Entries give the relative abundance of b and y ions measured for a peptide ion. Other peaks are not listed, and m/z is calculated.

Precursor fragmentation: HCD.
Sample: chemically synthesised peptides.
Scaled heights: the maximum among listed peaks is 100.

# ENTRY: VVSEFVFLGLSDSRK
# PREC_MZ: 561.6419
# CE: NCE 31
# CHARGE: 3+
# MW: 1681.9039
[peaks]
- 147.113  4 [y1]
- 199.144  36 [b2]
- 286.176  3 [b3]
- 296.656  2 [y5^2]
- 303.214  1 [y2]
- 353.198  1 [y6^2]
- 381.709  3 [y7^2]
- 390.246  14 [y3]
- 415.219  1 [b4]
- 438.251  5 [y8^2]
- 505.273  5 [y4]
- 511.785  11 [y9^2]
- 561.319  16 [y10^2]
- 592.305  24 [y5]
- 634.854  23 [y11^2]
- 661.356  2 [b6]
- 699.375  9 [y12^2]
- 705.389  11 [y6]
- 742.891  100 [y13^2]
- 762.410  68 [y7]
- 792.425  16 [y14^2]
- 875.495  30 [y8]
- 1022.563  37 [y9]
- 1121.631  7 [y10]
- 1268.700  3 [y11]
$$$$

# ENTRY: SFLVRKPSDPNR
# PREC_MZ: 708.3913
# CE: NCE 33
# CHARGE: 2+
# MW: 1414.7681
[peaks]
- 175.119  13 [y1]
- 235.108  4 [b2]
- 348.192  4 [b3]
- 386.215  100 [y3]
- 485.265  2 [y8^2]
- 603.361  4 [b5]
- 685.326  3 [y6]
- 731.456  4 [b6]
- 813.421  3 [y7]
- 1030.568  75 [b9]
$$$$

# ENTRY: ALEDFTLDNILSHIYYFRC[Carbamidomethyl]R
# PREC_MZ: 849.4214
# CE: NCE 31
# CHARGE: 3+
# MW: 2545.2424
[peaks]
- 175.119  6 [y1]
- 185.128  51 [b2]
- 314.171  9 [b3]
- 335.150  2 [y2]
- 429.198  14 [b4]
- 576.266  2 [b5]
- 607.798  5 [y8^2]
- 651.314  10 [y9^2]
- 677.314  2 [b6]
- 707.856  18 [y10^2]
- 764.398  10 [y11^2]
- 821.420  69 [y12^2]
- 878.933  68 [y13^2]
- 935.475  67 [y14^2]
- 985.999  100 [y15^2]
- 1028.507  2 [b17^2]
- 1059.533  51 [y16^2]
- 1117.047  65 [y17^2]
- 1181.568  56 [y18^2]
$$$$

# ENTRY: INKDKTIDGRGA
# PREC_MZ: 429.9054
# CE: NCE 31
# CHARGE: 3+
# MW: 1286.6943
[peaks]
- 228.134  6 [b2]
- 238.117  2 [y5^2]
- 294.659  2 [y6^2]
- 345.182  2 [y7^2]
- 350.703  4 [b6^2]
- 360.199  55 [y4]
- 409.230  7 [y8^2]
- 466.743  8 [y9^2]
- 471.256  5 [b4]
- 475.226  100 [y5]
- 530.791  33 [y10^2]
- 587.812  54 [y11^2]
- 588.310  63 [y6]
- 599.351  3 [b5]
- 689.358  35 [y7]
- 700.399  10 [b6]
- 817.453  22 [y8]
- 932.480  26 [y9]
$$$$

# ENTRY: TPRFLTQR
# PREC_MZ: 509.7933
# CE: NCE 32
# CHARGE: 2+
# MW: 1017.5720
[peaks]
- 175.119  100 [y1]
- 199.108  14 [b2]
- 303.178  11 [y2]
- 404.225  14 [y3]
- 410.743  17 [y6^2]
- 459.269  28 [y7^2]
- 517.309  12 [y4]
- 615.361  10 [b5]
- 664.378  30 [y5]
- 716.409  18 [b6]
- 844.468  12 [b7]
$$$$

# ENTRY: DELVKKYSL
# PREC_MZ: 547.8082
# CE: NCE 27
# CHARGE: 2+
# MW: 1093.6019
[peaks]
- 132.102  7 [y1]
- 219.134  34 [y2]
- 245.077  100 [b2]
- 358.161  54 [b3]
- 369.231  11 [y6^2]
- 382.197  4 [y3]
- 425.773  74 [y7^2]
- 457.229  9 [b4]
- 482.261  25 [b8^2]
- 490.295  42 [y8^2]
- 510.292  25 [y4]
- 638.387  67 [y5]
- 713.419  10 [b6]
- 737.456  57 [y6]
- 850.540  35 [y7]
- 876.483  26 [b7]
- 963.515  5 [b8]
$$$$

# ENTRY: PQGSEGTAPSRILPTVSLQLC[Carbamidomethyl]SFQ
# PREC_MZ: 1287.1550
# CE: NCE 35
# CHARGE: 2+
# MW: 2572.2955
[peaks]
- 147.076  79 [y1]
- 226.119  100 [b2]
- 283.140  47 [b3]
- 294.145  86 [y2]
- 370.172  26 [b4]
- 381.177  21 [y3]
- 499.215  22 [b5]
- 541.208  23 [y4]
- 556.236  5 [b6]
- 591.299  8 [b12^2]
- 647.841  21 [b13^2]
- 654.292  6 [y5]
- 657.284  6 [b7]
- 696.367  5 [b14^2]
- 728.321  16 [b8]
- 746.891  15 [b15^2]
- 796.426  12 [b16^2]
- 839.942  20 [b17^2]
- 895.434  2 [y7]
- 896.484  4 [b18^2]
- 960.513  8 [b19^2]
- 1068.507  20 [b11]
- 1181.591  22 [b12]
- 1182.582  13 [y10]
- 1279.635  3 [y11]
- 1294.675  61 [b13]
- 1391.728  2 [b14]
- 1392.719  3 [y12]
- 1492.775  7 [b15]
- 1591.844  8 [b16]
- 1661.904  7 [y14]
- 1678.876  5 [b17]
- 1791.960  5 [b18]
- 1845.989  7 [y16]
- 1920.019  5 [b19]
$$$$

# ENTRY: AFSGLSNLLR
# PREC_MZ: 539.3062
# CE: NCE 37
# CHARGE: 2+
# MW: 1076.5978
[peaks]
- 175.119  17 [y1]
- 219.113  23 [b2]
- 288.203  6 [y2]
- 306.145  3 [b3]
- 358.227  1 [y6^2]
- 363.166  1 [b4]
- 401.287  4 [y3]
- 430.253  2 [y8^2]
- 476.250  1 [b5]
- 515.330  10 [y4]
- 602.362  49 [y5]
- 715.446  12 [y6]
- 772.468  35 [y7]
- 859.500  100 [y8]
- 1006.568  1 [y9]
$$$$